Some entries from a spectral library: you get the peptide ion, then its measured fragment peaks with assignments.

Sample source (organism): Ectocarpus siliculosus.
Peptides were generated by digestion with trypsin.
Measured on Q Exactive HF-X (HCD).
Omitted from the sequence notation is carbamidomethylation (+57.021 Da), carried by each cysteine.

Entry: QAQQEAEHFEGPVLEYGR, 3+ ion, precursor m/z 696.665
147.1128 [26]; 155.0815 [48] <internal GP>; 169.0972 [22]; 169.1333 [22]; 171.1128 [27];
172.1077 [26] <a2>; 175.1191 [34] <y1>; 182.0922 [20] <b2-H2O>; 183.0766 [33] <b2-NH3>; 187.1442 [32];
200.1029 [31] <b2>; 201.1233 [36]; 215.1387 [26]; 226.1550 [80]; 229.1179 [45];
240.0978 [21]; 247.1079 [26]; 254.1504 [19] <internal GPV>; 265.1181 [30]; 266.1503 [19];
282.1446 [25]; 300.1553 [40]; 311.1349 [54] <b3-NH3>; 325.1870 [42]; 328.1600 [22] <b3>;
337.1876 [22]; 353.1820 [64]; 395.2036 [38] <y3>; 417.2280 [17] <y7 2+>; 439.1963 [16] <b4-NH3>;
452.6987 [46] <b8-H2O 2+>; 521.2094 [20]; 524.2462 [53] <y4>; 562.3365 [35]; 590.7545 [22] <b10-H2O 2+>;
637.3307 [71] <y5>; 639.6844 [22]; 652.3242 [36] <y11 2+>; 676.3853 [20]; 690.6602 [65] <parent-H2O 3+>;
693.2596 [28]; 706.4036 [18]; 736.3975 [22] <y6>; 752.3643 [25] <y13 2+>; 756.4266 [34];
767.3289 [36] <b7-H2O>; 808.3831 [18]; 815.9067 [21]; 816.8870 [23] <y14 2+>; 833.4539 [47] <y7>;
853.2915 [26]; 872.4057 [48] <y15-NH3 2+>; 880.4286 [19]; 890.4731 [100] <y8>; 899.3814 [20];
936.4387 [39] <y16-NH3 2+>; 936.9564 [59]; 940.3224 [90]; 959.0273 [20]; 970.4184 [17];
980.4617 [17] <y17 2+>; 1019.5150 [64] <y9>; 1039.3994 [17]; 1166.5858 [49] <y10>
Match confidence: near certain

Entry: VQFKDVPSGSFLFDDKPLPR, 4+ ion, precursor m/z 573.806
159.0919 [13]; 175.1193 [17] <y1>; 183.1497 [41]; 184.1334 [18]; 189.0874 [18];
202.1076 [94]; 211.1441 [17]; 216.1236 [13]; 217.0813 [11]; 222.0953 [35];
228.1357 [25] <b2>; 233.1647 [12]; 244.1075 [15]; 245.1512 [11]; 267.1163 [100];
268.1660 [13]; 272.1729 [17] <y2>; 276.1706 [14]; 278.1534 [38]; 284.1865 [29];
284.6835 [34]; 295.1089 [17]; 325.7228 [13]; 384.7356 [17]; 414.2723 [12];
426.2749 [14]; 475.2314 [17]; 482.3087 [68] <y4>; 485.2872 [35] <b4-H2O>; 494.2678 [15] <y8 2+>;
516.2498 [13]; 525.2635 [23]; 525.9442 [11] <y14 3+>; 550.8096 [16] <y9 2+>; 567.3657 [13];
606.7755 [11]; 607.2720 [17]; 610.4043 [32] <y5>; 618.3247 [20] <b5>; 622.3611 [17];
624.3416 [11] <y10 2+>; 624.8383 [15] <y10 2+ isotope>; 663.8152 [20]; 681.8536 [12]; 682.3536 [12];
696.3688 [17] <y12 2+>; 711.8409 [28]; 712.3417 [58]; 717.3953 [21] <b6>; 725.4369 [14] <y6>;
732.3812 [26]; 739.8840 [26] <y13 2+>; 751.3063 [14]; 778.4504 [11]; 788.4145 [37] <y14 2+>;
824.4359 [14]; 835.4700 [15]; 840.4589 [27] <y7>; 860.4620 [11]; 880.3499 [11];
987.5270 [41] <y8>; 1100.6154 [13] <y9>; 1101.6023 [14]; 1213.5400 [14]
Match confidence: near certain

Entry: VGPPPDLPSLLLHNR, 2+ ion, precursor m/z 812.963
120.0809 [33]; 126.0550 [11]; 127.0866 [16]; 129.1023 [34] <a2>; 130.0864 [13];
136.0755 [47]; 147.1126 [22]; 155.0815 [21]; 173.0913 [7]; 173.1280 [9];
175.1191 [27] <y1>; 185.1647 [30]; 195.1128 [11]; 201.1229 [13]; 202.1073 [8];
212.1025 [11]; 213.0865 [9]; 213.1597 [27]; 215.1397 [13]; 227.1017 [7];
233.1281 [19]; 235.1060 [8]; 243.0964 [9]; 254.1485 [19] <b3>; 259.0916 [10];
261.1238 [20]; 288.1182 [26]; 313.1865 [56]; 314.2076 [36] <internal SLL>; 351.2037 [12] <b4>;
360.1928 [9]; 372.1391 [29]; 374.2509 [8]; 387.1861 [8]; 407.1923 [19] <internal PPPD>;
409.2817 [8]; 413.2755 [12]; 426.2208 [9] <y3>; 427.2913 [48] <internal SLLL>; 443.1743 [25];
471.2912 [17]; 520.2774 [9] <internal PPPDL>; 526.3603 [12]; 539.3050 [9] <y4>; 637.8633 [14] <y11 2+>;
676.3747 [8] <b7>; 686.3906 [100] <y12 2+>; 691.3846 [10]; 734.9163 [99] <y13 2+>; 763.4327 [15] <y14 2+>;
854.4376 [11]; 856.4214 [8]; 925.4816 [17]; 949.5660 [50] <y8>; 950.5840 [23];
951.4108 [10]; 1051.5000 [14]; 1052.4860 [25]; 1062.6490 [23] <y9>; 1165.5699 [10];
1236.6218 [9]; 1274.7235 [42] <y11>; 1284.6571 [10]; 1371.7733 [47] <y12>
Match confidence: near certain